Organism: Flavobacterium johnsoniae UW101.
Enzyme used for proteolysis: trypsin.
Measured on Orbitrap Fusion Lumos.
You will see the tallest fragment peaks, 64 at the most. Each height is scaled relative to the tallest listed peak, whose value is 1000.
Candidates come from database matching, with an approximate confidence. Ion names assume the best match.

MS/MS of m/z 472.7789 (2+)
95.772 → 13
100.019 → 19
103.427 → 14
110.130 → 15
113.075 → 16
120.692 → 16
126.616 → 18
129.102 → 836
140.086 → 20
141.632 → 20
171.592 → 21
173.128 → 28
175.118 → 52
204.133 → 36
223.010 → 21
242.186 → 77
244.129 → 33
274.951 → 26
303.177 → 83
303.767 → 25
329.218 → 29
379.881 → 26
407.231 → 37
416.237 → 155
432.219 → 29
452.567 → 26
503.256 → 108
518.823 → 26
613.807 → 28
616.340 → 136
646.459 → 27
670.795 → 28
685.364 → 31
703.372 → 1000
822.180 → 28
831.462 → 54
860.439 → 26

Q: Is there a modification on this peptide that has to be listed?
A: The answer is no.

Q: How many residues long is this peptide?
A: Peptide length = 9 residues.

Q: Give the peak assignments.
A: 175.118 = y1 +R, 303.177 = y3 +GA, 432.219 = y4 +E, 503.256 = y5 +A, 616.340 = y6 +L, 703.372 = y7 +S, 831.462 = y8 +K, 416.237 = y8 2+, 242.186 = b2 +IK, 329.218 = b3 +S, 685.364 = y7-H2O, 407.231 = y8-H2O 2+

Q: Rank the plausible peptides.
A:
#1 IKSLAEGAR | firm, 99%